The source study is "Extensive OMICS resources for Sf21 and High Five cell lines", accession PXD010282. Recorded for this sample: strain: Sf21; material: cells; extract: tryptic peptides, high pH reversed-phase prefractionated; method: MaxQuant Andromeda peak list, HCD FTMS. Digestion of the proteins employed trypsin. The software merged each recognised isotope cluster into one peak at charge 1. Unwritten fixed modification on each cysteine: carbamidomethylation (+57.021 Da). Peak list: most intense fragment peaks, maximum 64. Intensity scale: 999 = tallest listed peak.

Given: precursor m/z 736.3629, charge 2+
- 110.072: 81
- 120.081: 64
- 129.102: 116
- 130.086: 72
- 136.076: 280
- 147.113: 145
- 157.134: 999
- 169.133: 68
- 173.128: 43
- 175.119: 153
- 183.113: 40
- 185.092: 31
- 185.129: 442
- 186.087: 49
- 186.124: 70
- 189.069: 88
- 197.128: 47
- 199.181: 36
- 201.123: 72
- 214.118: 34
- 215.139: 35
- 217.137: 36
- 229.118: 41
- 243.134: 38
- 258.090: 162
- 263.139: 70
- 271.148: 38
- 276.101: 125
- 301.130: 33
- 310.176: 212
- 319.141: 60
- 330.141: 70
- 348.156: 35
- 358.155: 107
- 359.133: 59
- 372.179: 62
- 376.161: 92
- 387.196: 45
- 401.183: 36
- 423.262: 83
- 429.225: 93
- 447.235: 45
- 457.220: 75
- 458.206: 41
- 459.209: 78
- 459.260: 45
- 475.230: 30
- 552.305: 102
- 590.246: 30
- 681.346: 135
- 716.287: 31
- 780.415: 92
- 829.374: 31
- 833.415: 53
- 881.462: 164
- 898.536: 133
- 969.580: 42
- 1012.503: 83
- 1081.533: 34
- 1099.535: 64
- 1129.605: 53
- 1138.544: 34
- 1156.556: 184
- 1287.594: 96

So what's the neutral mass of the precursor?
1470.711 Da [(m/z − 1.00728) × 2].

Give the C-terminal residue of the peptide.
The residue is lysine (K).

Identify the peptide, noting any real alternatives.
AIMGSMTVEEIYK
Match confidence: confident, 99%

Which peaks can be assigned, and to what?
129.102 (y1-H2O), 130.086 (y1-NH3), 136.076 (imm. Y), 147.113 (y1), 157.134 (a2), 173.128 (TV-CO internal), 183.113 (TV-H2O internal), 185.129 (b2), 189.069 (MG internal), 201.123 (TV internal), 215.139 (EI-CO internal), 229.118 (VE internal), 243.134 (EI internal), 258.090 (MGS-H2O internal), 276.101 (MGS internal), 310.176 (y2), 372.179 (EEI internal), 423.262 (y3), 459.209 (TVEE internal), 552.305 (y4), 681.346 (y5), 780.415 (y6), 881.462 (y7), 1012.503 (y8), 1081.533 (y9-H2O), 1099.535 (y9), 1138.544 (y10-H2O), 1156.556 (y10), 1287.594 (y11)

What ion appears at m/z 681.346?
That peak, m/z 681.346, is y5: the last 5 residues (EEIYK), charge 1+.

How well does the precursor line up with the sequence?
The mass error is +1.0 ppm, as the calculated m/z is 736.3622.

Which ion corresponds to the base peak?
The ion a2 accounts for m/z 157.134: the first 2 residues (AI), charge 1+, minus CO.

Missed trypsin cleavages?
No, none.